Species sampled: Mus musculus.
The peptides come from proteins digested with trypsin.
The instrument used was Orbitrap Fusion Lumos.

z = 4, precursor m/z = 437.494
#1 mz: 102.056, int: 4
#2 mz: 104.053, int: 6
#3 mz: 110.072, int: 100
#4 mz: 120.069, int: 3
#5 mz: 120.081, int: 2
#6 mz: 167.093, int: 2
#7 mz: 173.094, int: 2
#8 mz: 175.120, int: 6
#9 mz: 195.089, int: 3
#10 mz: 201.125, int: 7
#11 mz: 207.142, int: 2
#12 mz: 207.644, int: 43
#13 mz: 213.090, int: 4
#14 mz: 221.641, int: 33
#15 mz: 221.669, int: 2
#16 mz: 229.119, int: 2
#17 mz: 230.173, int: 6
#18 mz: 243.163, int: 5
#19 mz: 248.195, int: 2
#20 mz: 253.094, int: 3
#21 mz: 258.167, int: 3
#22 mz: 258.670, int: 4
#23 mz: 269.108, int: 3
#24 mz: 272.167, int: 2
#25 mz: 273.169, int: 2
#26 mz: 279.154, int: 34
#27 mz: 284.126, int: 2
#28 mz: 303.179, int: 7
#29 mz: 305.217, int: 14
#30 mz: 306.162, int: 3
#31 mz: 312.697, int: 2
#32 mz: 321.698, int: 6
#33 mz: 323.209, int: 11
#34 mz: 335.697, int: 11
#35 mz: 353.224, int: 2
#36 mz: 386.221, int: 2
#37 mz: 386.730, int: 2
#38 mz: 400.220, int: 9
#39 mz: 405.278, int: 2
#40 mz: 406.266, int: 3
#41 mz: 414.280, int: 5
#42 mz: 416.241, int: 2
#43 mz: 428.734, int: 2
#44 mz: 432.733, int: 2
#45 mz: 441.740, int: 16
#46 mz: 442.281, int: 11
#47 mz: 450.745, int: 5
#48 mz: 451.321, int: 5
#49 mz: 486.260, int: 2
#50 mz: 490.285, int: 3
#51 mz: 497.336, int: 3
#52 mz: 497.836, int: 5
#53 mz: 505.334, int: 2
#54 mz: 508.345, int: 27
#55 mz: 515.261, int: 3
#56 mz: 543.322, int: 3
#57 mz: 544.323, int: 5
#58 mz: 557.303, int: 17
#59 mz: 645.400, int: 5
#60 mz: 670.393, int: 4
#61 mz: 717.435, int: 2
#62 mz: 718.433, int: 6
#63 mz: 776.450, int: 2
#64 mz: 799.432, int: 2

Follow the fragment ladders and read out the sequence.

A precursor at m/z 437.494 with charge 4+ means a neutral mass of 1745.947 Da.

y ladder as read from the C-terminus, with water plus a proton (19.018) as the base:
y1 451.321: +432.303 = K(+304.21)
y2 508.345: +57.024 = G
y3 645.400: +137.055 = H
y4 776.450: +131.050 = M
Delta mass, final y ion to intact peptide (MH+): 970.50 = a gap, not read here

Reading from the N-terminal end, the b series starts at a proton (1.007):
b1 442.281: +441.274 = H with the terminal +304.21
b2 557.303: +115.022 = D
b3 670.393: +113.090 = L/I
b4 799.432: +129.039 = E

Across the two ladders, b 799.432 to the complement of y 776.450: 172.08 = a gap that fits A + T (order open)

Reading, N- to C-terminus: (+304.21)-HDLE[172.08 Da]MHGK(+304.21) (unresolved stretches are given as masses). L is written for L/I.

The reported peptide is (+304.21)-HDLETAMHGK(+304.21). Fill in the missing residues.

The gap of 172.08 is TA, calculated 172.085.
Calculated mass 1745.938 Da; observed 1745.947 Da.

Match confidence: confident
Annotated peaks:
ion	m/z
immonium E	102.056
immonium M	104.053
immonium H	110.072
internal-HG-CO	167.093
internal-TA	173.094
internal-HG	195.089
internal-DL-CO	201.125
b1²⁺	221.641
internal-DL	229.119
internal-MH	269.108
b2²⁺	279.154
tag ion	305.217
y3²⁺	323.209
b3²⁺	335.697
b4²⁺	400.220
a1	414.280
b5-H2O²⁺	441.740
b1	442.281
b5²⁺	450.745
y1	451.321
b6²⁺	486.260
y2	508.345
b2	557.303
y3	645.400
b3	670.393
y4	776.450
b4	799.432